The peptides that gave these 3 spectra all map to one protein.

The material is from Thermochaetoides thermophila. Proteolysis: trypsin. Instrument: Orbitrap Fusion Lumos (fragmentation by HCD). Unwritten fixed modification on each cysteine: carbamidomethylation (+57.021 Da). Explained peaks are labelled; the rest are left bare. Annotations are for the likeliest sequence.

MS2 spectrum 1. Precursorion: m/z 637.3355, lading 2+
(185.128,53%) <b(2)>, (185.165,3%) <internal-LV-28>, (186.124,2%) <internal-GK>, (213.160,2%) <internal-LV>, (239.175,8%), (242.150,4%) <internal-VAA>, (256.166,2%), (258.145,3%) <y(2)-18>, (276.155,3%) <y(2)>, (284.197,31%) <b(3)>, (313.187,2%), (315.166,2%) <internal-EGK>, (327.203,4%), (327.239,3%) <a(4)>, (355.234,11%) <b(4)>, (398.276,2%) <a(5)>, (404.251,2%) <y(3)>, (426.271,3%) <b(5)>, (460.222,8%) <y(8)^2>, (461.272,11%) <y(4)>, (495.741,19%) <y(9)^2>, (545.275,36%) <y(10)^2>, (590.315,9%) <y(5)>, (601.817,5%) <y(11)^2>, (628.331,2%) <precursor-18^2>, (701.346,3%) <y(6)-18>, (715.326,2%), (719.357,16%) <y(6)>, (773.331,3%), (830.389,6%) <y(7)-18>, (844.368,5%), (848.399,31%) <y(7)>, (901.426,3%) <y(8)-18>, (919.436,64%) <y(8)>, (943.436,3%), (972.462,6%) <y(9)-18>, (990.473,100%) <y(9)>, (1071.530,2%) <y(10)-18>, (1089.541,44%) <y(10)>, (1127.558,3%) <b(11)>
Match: ALVAAEEEGKEK
Match probability: 99%
Close rivals: none close

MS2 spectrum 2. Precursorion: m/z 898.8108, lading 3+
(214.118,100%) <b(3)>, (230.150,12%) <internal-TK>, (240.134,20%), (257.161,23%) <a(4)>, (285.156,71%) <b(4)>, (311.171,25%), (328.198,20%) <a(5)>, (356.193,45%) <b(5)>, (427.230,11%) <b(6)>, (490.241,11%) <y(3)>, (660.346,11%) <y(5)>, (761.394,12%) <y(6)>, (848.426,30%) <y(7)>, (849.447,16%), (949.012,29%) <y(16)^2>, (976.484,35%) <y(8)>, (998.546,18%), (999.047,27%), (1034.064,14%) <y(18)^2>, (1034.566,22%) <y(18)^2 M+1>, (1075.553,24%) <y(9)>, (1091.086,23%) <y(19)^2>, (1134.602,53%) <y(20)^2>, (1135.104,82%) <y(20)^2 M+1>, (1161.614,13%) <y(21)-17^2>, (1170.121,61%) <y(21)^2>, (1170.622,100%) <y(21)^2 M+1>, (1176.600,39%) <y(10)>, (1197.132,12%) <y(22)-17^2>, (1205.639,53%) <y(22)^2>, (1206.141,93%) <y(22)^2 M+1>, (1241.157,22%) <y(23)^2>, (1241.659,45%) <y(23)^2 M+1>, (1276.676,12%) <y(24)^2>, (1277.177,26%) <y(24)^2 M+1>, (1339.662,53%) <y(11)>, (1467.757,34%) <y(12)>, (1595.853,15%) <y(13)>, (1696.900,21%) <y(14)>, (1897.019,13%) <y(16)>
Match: AAAAAASNAVSITKKYTVQSTGIWER
Match probability: 99%
Close rivals: none close

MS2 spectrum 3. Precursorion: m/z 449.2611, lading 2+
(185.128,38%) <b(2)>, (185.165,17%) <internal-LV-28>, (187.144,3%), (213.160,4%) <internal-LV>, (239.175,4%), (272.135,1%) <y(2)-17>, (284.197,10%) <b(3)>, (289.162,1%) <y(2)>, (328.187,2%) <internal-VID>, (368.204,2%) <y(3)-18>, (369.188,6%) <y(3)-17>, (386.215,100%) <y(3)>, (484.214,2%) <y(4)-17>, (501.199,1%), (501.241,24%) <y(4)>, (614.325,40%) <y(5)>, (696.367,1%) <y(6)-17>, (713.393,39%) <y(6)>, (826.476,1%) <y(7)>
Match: ALVIDPNR
Match probability: 99%
Close rivals: none close

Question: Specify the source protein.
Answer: NADH-ubiquinone oxidoreductase-like protein (CTHT_0063510, G0SEF0, Chaetomium thermophilum).

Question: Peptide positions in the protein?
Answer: AAAAAASNAVSITKKYTVQSTGIWER (5-30), ALVIDPNR (34-41), ALVAAEEEGKEK (124-135).

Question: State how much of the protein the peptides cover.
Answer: The protein has 189 residues and they cover 46 of them (24%).